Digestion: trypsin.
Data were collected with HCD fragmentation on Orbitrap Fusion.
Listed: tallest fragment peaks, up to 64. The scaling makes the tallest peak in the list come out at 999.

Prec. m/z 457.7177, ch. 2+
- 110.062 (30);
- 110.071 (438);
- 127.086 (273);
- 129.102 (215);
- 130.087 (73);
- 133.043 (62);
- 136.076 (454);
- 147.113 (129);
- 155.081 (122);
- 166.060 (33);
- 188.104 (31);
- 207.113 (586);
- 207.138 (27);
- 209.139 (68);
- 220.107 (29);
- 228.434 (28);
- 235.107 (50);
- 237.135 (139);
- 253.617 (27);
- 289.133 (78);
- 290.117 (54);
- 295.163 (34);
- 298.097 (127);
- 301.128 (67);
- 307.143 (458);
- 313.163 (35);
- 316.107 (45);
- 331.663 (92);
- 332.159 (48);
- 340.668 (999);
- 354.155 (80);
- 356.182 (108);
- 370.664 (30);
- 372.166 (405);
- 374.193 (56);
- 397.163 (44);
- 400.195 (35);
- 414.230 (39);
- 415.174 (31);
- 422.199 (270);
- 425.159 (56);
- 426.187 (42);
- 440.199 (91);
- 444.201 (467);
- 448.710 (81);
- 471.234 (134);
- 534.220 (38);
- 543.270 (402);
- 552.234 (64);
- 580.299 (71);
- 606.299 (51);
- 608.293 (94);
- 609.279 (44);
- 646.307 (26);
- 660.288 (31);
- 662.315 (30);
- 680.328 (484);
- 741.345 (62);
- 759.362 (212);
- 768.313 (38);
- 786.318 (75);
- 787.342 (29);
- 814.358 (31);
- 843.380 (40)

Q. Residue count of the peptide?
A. Peptide length = 7 residues.

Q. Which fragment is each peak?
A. 110.071 imm. H | 129.102 y1-H2O | 130.087 y1-NH3 | 133.043 imm. C(cam) | 136.076 imm. Y | 147.113 y1 | 207.113 a2 | 209.139 int(HV-CO) | 235.107 b2 | 237.135 int(HV) | 289.133 y2-H2O | 290.117 y2-NH3 | 298.097 int(HC[Carbamidomethyl]) | 301.128 int(YH) | 307.143 y2 | 340.668 y5 2+ | 354.155 b3-H2O | 372.166 b3 | 374.193 int(HVH) | 397.163 int(VHC[Carbamidomethyl]) | 400.195 int(YHV) | 422.199 y6 2+ | 444.201 y3 | 448.710 prec-H2O 2+ | 471.234 b4 | 534.220 int(HVHC[Carbamidomethyl]) | 543.270 y4 | 580.299 a5 | 608.293 b5 | 680.328 y5

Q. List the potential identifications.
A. AYHVHC[Carbamidomethyl]K
Confidence: 99%

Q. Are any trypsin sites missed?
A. There are none.

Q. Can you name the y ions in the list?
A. y1, y2, y3, y4, y5 and y6.